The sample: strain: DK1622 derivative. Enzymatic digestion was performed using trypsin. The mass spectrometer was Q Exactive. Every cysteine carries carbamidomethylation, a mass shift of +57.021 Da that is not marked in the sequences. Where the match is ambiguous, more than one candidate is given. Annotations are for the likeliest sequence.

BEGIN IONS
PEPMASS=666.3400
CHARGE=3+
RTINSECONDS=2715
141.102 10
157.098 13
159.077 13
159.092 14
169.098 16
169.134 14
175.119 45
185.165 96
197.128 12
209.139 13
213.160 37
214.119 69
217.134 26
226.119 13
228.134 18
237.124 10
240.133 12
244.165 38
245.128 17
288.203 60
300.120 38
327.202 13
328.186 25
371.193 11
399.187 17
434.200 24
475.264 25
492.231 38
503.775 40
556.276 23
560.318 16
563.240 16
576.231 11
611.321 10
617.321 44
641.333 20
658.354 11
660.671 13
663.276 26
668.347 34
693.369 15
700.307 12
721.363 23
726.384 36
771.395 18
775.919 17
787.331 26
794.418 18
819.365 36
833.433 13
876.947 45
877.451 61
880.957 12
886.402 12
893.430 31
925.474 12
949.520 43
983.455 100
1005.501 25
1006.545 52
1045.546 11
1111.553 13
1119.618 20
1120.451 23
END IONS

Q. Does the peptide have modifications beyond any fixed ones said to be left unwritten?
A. Negative.

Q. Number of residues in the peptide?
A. Peptide length = 19 residues.

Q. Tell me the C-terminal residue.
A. R (arginine).

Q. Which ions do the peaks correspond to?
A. 175.119: y1 +R, 434.200: y4 +GSD, 563.240: y5 +E, 700.307: y6 +H, 787.331: y7 +S, 886.402: y8 +V, 983.455: y9 +P, 492.231: y9++, 1111.553: y10 +K, 556.276: y10++, 641.333: y12++ +GI, 726.384: y14++ +GL, 775.919: y15++ +V, 833.433: y16++ +D, 876.947: y17++ +S, 925.474: y18++ +P, 617.321: y18+++, 245.128: b2 +FP, 217.134: a2, 660.671: precursor-NH3+++, 228.134: internal GLG, 300.120: internal PSD, 399.187: internal PSDV, 877.451: y17++ iso1

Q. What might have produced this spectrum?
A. FPSDVGLGIKPVSHEGSDR (confidence 0.99)
Probably mixed in: VNIGPALGHADLR (2+, m/z 666.87): 214.119: b2, 288.203: y2, 327.202: b3, 668.347: y6, 949.520: y9, 1006.545: y10, 1045.546: b11